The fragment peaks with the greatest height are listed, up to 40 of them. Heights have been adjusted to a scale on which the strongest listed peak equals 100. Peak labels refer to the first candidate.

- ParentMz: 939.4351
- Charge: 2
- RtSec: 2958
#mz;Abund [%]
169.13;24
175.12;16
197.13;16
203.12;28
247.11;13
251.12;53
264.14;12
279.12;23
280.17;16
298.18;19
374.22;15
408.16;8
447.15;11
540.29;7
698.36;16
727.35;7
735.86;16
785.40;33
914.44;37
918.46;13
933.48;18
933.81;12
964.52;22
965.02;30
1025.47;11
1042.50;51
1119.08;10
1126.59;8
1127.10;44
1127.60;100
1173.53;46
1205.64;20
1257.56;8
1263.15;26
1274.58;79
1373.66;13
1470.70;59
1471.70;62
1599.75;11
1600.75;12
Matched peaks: y1 +R at 175.12 | y4 +FAF at 540.29 | y6 +GT at 698.36 | y7 +S at 785.40 | y8 +E at 914.44 | y9 +Q at 1042.50 | y10 +M at 1173.53 | y11 +T at 1274.58 | y12 +V at 1373.66 | y13 +P at 1470.70 | y13^2 at 735.86 | y14 +E at 1599.75 | b2 +FM at 279.12 | b3 +E at 408.16 | y9-17 at 1025.47 | y11-17 at 1257.56 | a2 at 251.12 | internal-PV-28 at 169.13 | internal-PV at 197.13 | internal-PVT-18 at 280.17 | internal-PVT at 298.18 | y13+i at 1471.70 | y14+i at 1600.75
Assignment: FMEPVTMQESGTFAFR
Conf.: very high
Modifications: none; Molecular formula: C84H124N20O25S2; Theoretical neutral mass: 1876.8488 Da; Precursor mass error: +3.6 ppm; Bond coverage: 11 of 15; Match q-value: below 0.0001; Observed mass: 1876.856 Da

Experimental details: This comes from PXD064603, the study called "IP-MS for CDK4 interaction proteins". In terms of species, the sample is from Homo sapiens. Conditions of this sample: strain: HEK-293T; material: cells; genotype: Flag empty vector; treatment: anti-Flag immunoprecipitation; time: 48 h after transfection; extract: Flag M2-agarose pull-down, SDS-PAGE. The proteins were cleaved with trypsin. The instrument in this experiment was Orbitrap Fusion Lumos; ions were fragmented by HCD.